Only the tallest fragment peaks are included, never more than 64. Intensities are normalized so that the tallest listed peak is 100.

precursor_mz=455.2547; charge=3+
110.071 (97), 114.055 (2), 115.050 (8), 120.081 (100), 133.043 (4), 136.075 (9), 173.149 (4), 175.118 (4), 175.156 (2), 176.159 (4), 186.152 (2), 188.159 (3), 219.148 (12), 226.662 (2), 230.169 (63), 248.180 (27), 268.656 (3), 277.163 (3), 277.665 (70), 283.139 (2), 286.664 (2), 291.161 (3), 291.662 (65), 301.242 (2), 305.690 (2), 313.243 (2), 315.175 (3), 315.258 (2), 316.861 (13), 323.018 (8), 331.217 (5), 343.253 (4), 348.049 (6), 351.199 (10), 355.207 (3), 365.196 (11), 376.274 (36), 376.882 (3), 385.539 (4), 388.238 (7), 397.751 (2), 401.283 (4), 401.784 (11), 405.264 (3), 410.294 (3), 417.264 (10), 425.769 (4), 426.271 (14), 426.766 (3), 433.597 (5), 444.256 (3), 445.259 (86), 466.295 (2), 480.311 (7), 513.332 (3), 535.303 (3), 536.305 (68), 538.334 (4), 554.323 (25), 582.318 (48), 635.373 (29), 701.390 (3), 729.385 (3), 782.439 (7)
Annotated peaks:
376.274 y1
536.305 y2
268.656 y2^2+
635.373 y3
782.439 y4
331.217 b1
388.238 b2
445.259 b3
582.318 b4
291.662 b4^2+
729.385 b5
365.196 b5^2+
417.264 a3
554.323 a4
701.390 a5
115.050 int(GG)
110.071 Imm-H
120.081 Imm-F
133.043 Imm-C(cam)
230.169 whole tag
Suggested sequence: [+229.1629]-TGGHFVC[+57.0215]K[+229.1629]
Confidence: 99%
Alternatives: none in contention
Theoretical neutral mass: 1362.7484 Da; Explained intensity: 70%; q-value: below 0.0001; Order not fixed by the main ion series: none

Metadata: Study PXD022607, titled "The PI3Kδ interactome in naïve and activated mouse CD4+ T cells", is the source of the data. Sample source (organism): Mus musculus. The sample: material: CD4+ T cell blasts; extract: streptavidin affinity purification; mixed: p110δ-AviTag vs control pull-down, unstimulated vs TCR-stimulated. Digestion: trypsin. The instrument in this experiment was Q Exactive Plus; ions were fragmented by HCD.